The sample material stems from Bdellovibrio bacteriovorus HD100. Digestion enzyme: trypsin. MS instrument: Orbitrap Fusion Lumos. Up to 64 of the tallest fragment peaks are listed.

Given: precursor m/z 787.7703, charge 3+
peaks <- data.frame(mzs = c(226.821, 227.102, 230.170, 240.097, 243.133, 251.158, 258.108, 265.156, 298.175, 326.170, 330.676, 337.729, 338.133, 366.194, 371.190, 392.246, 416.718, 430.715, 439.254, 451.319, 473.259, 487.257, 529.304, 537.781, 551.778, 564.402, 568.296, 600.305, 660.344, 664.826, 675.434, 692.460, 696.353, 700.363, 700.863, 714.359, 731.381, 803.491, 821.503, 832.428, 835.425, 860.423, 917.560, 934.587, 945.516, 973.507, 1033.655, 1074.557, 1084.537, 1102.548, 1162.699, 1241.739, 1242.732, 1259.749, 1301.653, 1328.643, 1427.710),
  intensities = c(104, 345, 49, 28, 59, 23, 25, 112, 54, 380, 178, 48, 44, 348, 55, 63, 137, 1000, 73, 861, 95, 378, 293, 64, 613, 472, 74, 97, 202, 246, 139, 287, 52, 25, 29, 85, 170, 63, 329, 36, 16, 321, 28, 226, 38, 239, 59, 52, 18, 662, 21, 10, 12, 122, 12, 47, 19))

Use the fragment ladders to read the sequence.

The precursor ion (m/z 787.7703, charge 3+) has a neutral mass of 2360.289 Da.

For the y series, read from the C-terminus and start from water plus a proton (19.018):
y1 451.319: +432.301 = K(+304.21)
y2 564.402: +113.083 = L/I
y3 692.460: +128.058 = Q
y4 821.503: +129.043 = E
y5 934.587: +113.084 = L/I
y6 1033.655: +99.068 = V
y7 1162.699: +129.044 = E
y8 1259.749: +97.050 = P
Gap between the last y ion and the whole peptide (MH+): 1101.55 = a stretch that the mass alone does not identify

Beginning at a proton (1.007), read the b ions from the N-terminus:
b1 392.246: +391.239 = S with the terminal +304.21
b2 529.304: +137.058 = H
b3 660.344: +131.040 = M
b4 731.381: +71.037 = A
b5 860.423: +129.042 = E
b6 973.507: +113.084 = L/I
b7 1102.548: +129.041 = E
b9 1328.643: +226.095 = a gap, perhaps E + P
b10 1427.710: +99.067 = V

The assignment is [TMTpro]-SHMAELEPEVLEQIK[TMTpro], and calculation gives its mass as 2360.291 Da. The masses do not tell L from I, so that choice is not read from the ladders.

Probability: 0.99
Annotated peaks: 227.10 [int(EP)] | 240.10 [int(EQ-18)] | 243.13 [int(EL)] | 258.11 [int(EQ)] | 265.16 [b2^2] | 326.17 [int(PEV)] | 330.68 [b3^2] | 366.19 [b4^2] | 371.19 [int(LEQ)] | 392.25 [b1] | 430.72 [b5^2] | 439.25 [int(PEVL)] | 451.32 [y1] | 487.26 [b6^2] | 529.30 [b2] | 551.78 [b7^2] | 564.40 [y2] | 568.30 [int(PEVLE)] | 600.31 [b8^2] | 660.34 [b3] | 664.83 [b9^2] | 675.43 [y3-17] | 692.46 [y3] | 696.35 [int(PEVLEQ)] | 714.36 [b10^2] | 731.38 [b4] | 803.49 [y4-18] | 821.50 [y4] | 832.43 [a5] | 835.43 [b12^2] | 860.42 [b5] | 917.56 [y5-17] | 934.59 [y5] | 945.52 [a6] | 973.51 [b6] | 1033.66 [y6] | 1074.56 [a7] | 1084.54 [b7-18] | 1102.55 [b7] | 1162.70 [y7] | 1241.74 [y8-18] | 1242.73 [y8-17] | 1259.75 [y8] | 1328.64 [b9] | 1427.71 [b10]